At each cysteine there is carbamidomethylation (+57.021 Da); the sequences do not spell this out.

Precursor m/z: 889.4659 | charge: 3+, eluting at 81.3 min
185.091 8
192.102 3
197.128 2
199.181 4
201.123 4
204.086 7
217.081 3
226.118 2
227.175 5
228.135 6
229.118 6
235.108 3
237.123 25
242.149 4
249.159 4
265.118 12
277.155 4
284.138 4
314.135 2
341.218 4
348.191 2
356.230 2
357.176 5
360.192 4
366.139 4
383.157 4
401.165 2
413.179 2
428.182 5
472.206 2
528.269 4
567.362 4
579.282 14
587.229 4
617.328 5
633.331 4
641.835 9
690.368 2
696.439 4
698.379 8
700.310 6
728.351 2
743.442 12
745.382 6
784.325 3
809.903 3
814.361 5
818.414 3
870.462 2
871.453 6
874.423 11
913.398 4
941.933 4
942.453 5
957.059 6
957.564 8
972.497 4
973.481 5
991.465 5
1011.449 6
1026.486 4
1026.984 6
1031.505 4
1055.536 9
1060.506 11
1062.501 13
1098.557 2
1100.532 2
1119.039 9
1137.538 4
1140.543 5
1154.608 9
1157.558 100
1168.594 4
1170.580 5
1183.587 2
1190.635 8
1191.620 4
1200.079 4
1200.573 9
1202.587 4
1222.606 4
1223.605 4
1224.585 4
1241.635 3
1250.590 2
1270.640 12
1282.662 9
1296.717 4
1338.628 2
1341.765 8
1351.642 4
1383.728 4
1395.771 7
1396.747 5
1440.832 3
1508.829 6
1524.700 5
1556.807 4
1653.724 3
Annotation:
- 617.328: y5
- 745.382: y6
- 874.423: y7
- 1060.506: y8
- 1157.558: y9
- 579.282: y9++
- 1270.640: y10
- 1383.728: y11
- 185.091: b2
- 401.165: b4
- 472.206: b5
- 587.229: b6
- 700.310: b7
- 814.361: b8
- 942.453: b9
- 1055.536: b10
- 528.269: b10++
- 1154.608: b11
- 1282.662: b12
- 641.835: b12++
- 698.379: b13++
- 1508.829: b14
- 356.230: y3-H2O
- 728.351: y6-NH3
- 1140.543: y9-NH3
- 383.157: b4-H2O
- 633.331: b12-NH3++
- 199.181: IL-CO internal
- 201.123: DI-CO internal
- 217.081: SQ[Deamidated] internal
- 227.175: IL internal
- 228.135: IN internal
- 229.118: DI internal
- 242.149: QI internal
- 284.138: PW internal
- 314.135: PSQ[Deamidated] internal
- 341.218: IVQ internal
- 357.176: EQV internal
- 413.179: PWE internal
- 784.325: PWEQNE internal
Top candidate: SPSQ[Deamidated]ADINKIVQILPWEQNEQVK picked at isotope +1 (confidence 0.90)
Bonds covered: 16 of 22
Neutral mass: 2665.376 Da (M+1 peak)
Residues whose order the peaks leave open: S1-P2, S3-Q4, N19-K23

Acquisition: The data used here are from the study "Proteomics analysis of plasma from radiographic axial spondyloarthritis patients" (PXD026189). The sample under study is from Homo sapiens. The sample: material: depleted plasma; time: baseline; treatment: none (pre-treatment); clinical group: axial spondyloarthritis, non-responder. Digestion enzyme: trypsin. Instrument | Q Exactive HF.